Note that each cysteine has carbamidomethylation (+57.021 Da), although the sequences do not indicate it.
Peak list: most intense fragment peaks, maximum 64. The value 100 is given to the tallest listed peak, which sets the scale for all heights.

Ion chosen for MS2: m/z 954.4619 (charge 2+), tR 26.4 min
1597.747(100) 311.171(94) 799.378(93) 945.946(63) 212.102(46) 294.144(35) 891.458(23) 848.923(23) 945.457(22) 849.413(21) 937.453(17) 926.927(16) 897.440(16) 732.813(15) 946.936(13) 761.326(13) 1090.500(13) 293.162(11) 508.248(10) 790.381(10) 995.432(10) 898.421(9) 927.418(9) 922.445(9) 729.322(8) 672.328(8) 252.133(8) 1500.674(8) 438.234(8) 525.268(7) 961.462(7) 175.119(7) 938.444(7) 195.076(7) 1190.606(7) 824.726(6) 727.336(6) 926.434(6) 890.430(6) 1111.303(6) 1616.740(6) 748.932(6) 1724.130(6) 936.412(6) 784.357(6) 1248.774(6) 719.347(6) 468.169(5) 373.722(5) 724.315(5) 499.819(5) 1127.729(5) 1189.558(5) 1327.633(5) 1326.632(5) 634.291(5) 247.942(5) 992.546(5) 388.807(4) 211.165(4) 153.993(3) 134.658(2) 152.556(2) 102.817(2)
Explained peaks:
m/z 195.076: b2-NH3
m/z 212.102: b2
m/z 293.162: b3-H2O
m/z 294.144: b3-NH3
m/z 311.171: b3
m/z 438.234: y3
m/z 508.248: internal-PSSHV
m/z 525.268: y4
m/z 672.328: y5
m/z 719.347: b7
m/z 727.336: b14-NH3^2
m/z 799.378: y14^2
m/z 897.440: y16^2
m/z 945.457: prec-H2O^2
m/z 945.946: prec-NH3^2
m/z 961.462: y8
m/z 1090.500: y9
m/z 1326.632: y11
m/z 1327.633: y11 isotope
m/z 1597.747: y14
Shortlist: {"NPVPSSHVETTSFSYQK": "99%"}
Mods: none | Elemental formula: C84H126N22O29 | Monoisotopic mass: 1906.9061 Da | Precursor mass error: +1.6 ppm | Precursor neutral mass: 1906.909 Da | Order taken from the database: P4-S6, T10-S12, Y15-K17

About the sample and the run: Sample conditions: run type: standard. Fragmentation mode: HCD. Origin: chemical peptide synthesis.